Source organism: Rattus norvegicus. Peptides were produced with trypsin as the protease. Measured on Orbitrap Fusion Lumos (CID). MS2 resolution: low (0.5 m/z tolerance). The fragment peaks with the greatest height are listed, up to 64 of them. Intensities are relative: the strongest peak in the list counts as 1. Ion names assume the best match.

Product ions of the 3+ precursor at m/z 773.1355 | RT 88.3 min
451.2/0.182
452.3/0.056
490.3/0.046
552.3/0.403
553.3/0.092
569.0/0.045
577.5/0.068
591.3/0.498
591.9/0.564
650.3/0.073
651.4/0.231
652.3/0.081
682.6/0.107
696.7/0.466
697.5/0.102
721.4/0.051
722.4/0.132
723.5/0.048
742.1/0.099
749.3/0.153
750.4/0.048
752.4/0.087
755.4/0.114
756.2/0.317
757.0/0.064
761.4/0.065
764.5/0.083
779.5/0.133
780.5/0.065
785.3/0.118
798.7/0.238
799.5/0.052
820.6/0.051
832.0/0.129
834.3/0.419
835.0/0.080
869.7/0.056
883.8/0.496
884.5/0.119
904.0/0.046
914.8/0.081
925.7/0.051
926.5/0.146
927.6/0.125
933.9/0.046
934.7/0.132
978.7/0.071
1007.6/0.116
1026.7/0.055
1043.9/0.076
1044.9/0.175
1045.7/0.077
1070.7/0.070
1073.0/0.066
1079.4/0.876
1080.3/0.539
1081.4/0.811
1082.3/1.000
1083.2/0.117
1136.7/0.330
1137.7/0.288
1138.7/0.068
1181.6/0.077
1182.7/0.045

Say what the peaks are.
451.2 [y1 +K[TMTpro]], 552.3 [y2 +T], 651.4 [y3 +V], 722.4 [y4 +A], 779.5 [y5 +G], 926.5 [y6 +F], 1136.7 [y8 +PL], 569.0 [y8²⁺], 785.3 [y9²⁺ +K[TMTpro]], 914.8 [y11²⁺ +C[Carbamidomethyl]V], 978.7 [y12²⁺ +Q], 490.3 [b2 +[TMTpro]-GQ], 650.3 [b3 +C[Carbamidomethyl]], 749.3 [b4 +V], 1181.6 [b5 +K[TMTpro]], 591.3 [b5²⁺], 696.7 [b7²⁺ +PL], 798.7 [b9²⁺ +FG], 834.3 [b10²⁺ +A], 883.8 [b11²⁺ +V], 721.4 [a4], 452.3 [y1 isotope], 553.3 [y2 isotope], 652.3 [y3 isotope], 723.5 [y4 isotope], 750.4 [b4 isotope], 780.5 [y5 isotope], 1137.7 [y8 isotope], 1182.7 [b5 isotope]

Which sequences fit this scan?
[TMTpro]-GQC[Carbamidomethyl]VK[TMTpro]PLFGAVTK[TMTpro]
Estimated confidence: confident, 99%

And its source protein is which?
Fibrillin-1 (Fbn1, A6HPX0), residues 669 to 681.

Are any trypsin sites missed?
None present.

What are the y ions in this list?
y1, y2, y3, y4, y5, y6, y8, y9, y11 and y12.